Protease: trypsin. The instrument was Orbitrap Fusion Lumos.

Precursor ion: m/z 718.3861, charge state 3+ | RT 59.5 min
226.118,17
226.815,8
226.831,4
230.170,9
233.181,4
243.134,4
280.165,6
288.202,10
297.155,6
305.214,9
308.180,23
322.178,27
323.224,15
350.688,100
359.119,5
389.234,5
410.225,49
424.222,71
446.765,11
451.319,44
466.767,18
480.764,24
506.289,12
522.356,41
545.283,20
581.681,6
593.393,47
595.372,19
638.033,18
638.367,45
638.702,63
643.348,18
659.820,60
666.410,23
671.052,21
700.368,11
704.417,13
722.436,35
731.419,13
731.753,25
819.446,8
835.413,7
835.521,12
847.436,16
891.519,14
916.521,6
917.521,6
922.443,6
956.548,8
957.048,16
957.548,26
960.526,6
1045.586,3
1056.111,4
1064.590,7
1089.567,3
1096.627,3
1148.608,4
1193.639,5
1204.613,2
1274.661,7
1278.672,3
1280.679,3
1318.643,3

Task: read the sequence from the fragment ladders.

The precursor's neutral mass is 2152.136 Da, given m/z 718.3861 and charge 3+.

y ladder from the C-terminus, baseline water + proton = 19.018:
y1 451.319: +432.301 = K(+304.21)
y2 522.356: +71.037 = A
y3 593.393: +71.037 = A
y4 722.436: +129.043 = E
y5 835.521: +113.085 = L/I
y7 1064.590: +229.069 = a gap that may be D + N (this step gives no order)
y8 1193.639: +129.049 = E
MH+ exceeds the last y ion by 959.50, corresponding to a gap, left open

b series, N-terminal residue first, counted from a proton (1.007):
b2 506.289: +505.282 = a gap that may be N + S, after taking off the terminal +304.21 (this step gives no order)
b3 643.348: +137.059 = H
b4 700.368: +57.020 = G
b5 847.436: +147.068 = F
b6 960.526: +113.090 = L/I
b7 1089.567: +129.041 = E
b9 1318.643: +229.076 = a gap that may be D + N (this step gives no order)

Partial sequence: {505.282}HGFLE{229.076}LEAAK(+304.21). L stands for leucine or isoleucine, which have the same mass.

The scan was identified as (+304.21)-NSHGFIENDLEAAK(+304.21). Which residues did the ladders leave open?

505.282 = (+304.21)-NS (calculated 505.282)
229.076 = ND (calculated 229.070)
Total: 2152.141 Da calculated, 2152.136 Da from the precursor.

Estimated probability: 0.99
Peak labels: {"int. IE": 243.134, "cleaved tag": 305.214, "b3^2+": 322.178, "b4^2+": 350.688, "int. END": 359.119, "b5^2+": 424.222, "y1": 451.319, "y6-H2O^2+": 466.767, "b6^2+": 480.764, "b2": 506.289, "y2": 522.356, "b7^2+": 545.283, "y3": 593.393, "b3": 643.348, "b9^2+": 659.820, "b4": 700.368, "y4": 722.436, "a5": 819.446, "y5": 835.521, "b5": 847.436, "b6": 960.526, "y7": 1064.590, "b7": 1089.567, "y8": 1193.639, "b9": 1318.643}